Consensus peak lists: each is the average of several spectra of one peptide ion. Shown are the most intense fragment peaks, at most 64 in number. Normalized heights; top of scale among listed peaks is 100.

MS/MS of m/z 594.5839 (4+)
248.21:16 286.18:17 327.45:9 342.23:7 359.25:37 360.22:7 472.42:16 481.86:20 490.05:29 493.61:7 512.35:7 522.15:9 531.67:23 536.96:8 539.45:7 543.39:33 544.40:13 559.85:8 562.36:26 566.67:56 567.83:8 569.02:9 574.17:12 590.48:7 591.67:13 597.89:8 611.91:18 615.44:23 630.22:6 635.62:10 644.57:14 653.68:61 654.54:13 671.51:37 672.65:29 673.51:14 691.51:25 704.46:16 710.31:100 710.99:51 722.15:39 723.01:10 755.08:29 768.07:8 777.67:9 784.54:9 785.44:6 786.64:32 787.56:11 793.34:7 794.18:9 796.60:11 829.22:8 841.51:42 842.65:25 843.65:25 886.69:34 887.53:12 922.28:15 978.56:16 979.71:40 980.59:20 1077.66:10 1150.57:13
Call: L[Label:13C(6)]KGLDASIEHDIVHGLQALPSR - confident, 99%
Elemental formula: C98[13C]6H173N31O32
Calculated monoisotopic mass: 2374.3064 Da
Intensity explained: 58%
Residues whose order the peaks leave open: L1-K2, G3-L4, H10-I12, P20-R22
Ions assigned: 359.25 [y3+]; 472.42 [y4+]; 543.39 [y5+]; 671.51 [y6+]; 784.54 [y7+]; 841.51 [y8+]; 978.56 [y9+]; 490.05 [y9++]; 1077.66 [y10+]; 539.45 [y10++]; 722.15 [y13++]; 786.64 [y14++]; 886.69 [y16++]; 591.67 [y16+++]; 922.28 [y17++]; 979.71 [y18++]; 710.31 [y20+++]; 248.21 [b2+]; 691.51 [b7+]; 768.07 [b14++]; 512.35 [b14+++]; 796.60 [b15++]; 531.67 [b15+++]; 342.23 [y3-NH3+]; 644.57 [y12-H2O++]; 653.68 [y12++ or y18+++]; 590.48 [p-H2O++++]; 360.22 [y3+ M+1]; 544.40 [y5+ M+1]; 842.65 [y8+ M+1]

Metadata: The sample was obtained from Escherichia coli. Dissociation method: HCD. Fragments were measured at unit resolution, so match them within 0.5 m/z.